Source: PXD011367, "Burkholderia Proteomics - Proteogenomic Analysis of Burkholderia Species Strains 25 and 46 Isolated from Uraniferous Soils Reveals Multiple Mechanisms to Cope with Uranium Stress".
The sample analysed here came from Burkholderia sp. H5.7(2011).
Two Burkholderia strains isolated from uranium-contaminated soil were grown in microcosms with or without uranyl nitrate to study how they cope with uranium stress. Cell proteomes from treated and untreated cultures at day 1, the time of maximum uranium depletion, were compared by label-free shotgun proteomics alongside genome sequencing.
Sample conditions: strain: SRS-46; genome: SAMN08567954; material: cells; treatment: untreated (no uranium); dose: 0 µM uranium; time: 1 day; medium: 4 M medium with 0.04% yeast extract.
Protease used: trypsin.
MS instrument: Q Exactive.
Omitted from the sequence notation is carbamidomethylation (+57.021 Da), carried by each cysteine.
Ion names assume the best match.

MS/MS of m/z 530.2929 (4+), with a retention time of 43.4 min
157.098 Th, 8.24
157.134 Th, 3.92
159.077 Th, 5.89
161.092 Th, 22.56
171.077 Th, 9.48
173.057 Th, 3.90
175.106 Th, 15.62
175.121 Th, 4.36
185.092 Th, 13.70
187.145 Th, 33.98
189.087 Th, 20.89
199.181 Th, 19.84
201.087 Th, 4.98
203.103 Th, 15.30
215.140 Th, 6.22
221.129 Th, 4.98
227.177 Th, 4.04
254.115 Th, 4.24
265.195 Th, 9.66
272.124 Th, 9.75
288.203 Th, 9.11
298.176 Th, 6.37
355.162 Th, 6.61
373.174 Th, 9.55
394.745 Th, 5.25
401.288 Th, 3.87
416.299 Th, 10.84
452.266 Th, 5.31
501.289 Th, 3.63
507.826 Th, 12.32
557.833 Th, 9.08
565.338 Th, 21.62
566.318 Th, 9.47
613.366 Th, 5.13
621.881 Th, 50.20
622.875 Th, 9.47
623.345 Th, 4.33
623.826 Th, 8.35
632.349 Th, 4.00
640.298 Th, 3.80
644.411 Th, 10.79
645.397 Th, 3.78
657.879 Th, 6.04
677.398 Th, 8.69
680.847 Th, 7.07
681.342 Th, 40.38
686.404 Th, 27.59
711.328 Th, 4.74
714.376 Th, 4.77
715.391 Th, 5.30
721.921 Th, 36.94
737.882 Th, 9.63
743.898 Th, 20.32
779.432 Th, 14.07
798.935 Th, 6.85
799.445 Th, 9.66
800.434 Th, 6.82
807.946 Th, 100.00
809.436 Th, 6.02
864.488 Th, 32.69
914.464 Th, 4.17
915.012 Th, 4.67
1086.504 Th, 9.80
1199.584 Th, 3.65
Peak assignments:
* 416.30 = y3 +LRK
* 265.20 = y4(2+) +I
* 644.41 = y5 +D
* 507.83 = y8(2+) +RTL
* 565.34 = y9(2+) +D
* 621.88 = y10(2+) +I
* 686.40 = y11(2+) +E
* 721.92 = y12(2+) +A
* 779.43 = y13(2+) +D
* 807.95 = y14(2+) +G
* 864.49 = y15(2+) +I
* 915.01 = y16(2+) +T
* 189.09 = b2 +ST
* 737.88 = b14(2+)
* 613.37 = y10-NH3(2+)
* 677.40 = y11-H2O(2+)
* 798.94 = y14-H2O(2+)
* 171.08 = b2-H2O
* 272.12 = b3-H2O
* 373.17 = b4-H2O
* 1086.50 = b11-H2O
* 161.09 = a2
* 173.06 = internal GD
* 185.09 = internal TT-H2O
* 187.15 = internal TI-CO
* 199.18 = internal IL-CO
* 201.09 = internal AE
* 203.10 = internal TT
* 215.14 = internal TI
* 227.18 = internal IL
Proposed sequence: STTTIGDAEIDRTLDILRK 0.99
Modifications: none | Precursor error: +4.6 ppm | Explained intensity: 68% | Bonds covered: 13 of 18 | From protein: Trigger factor (tig, A0A107GEL7) | Location: 128-146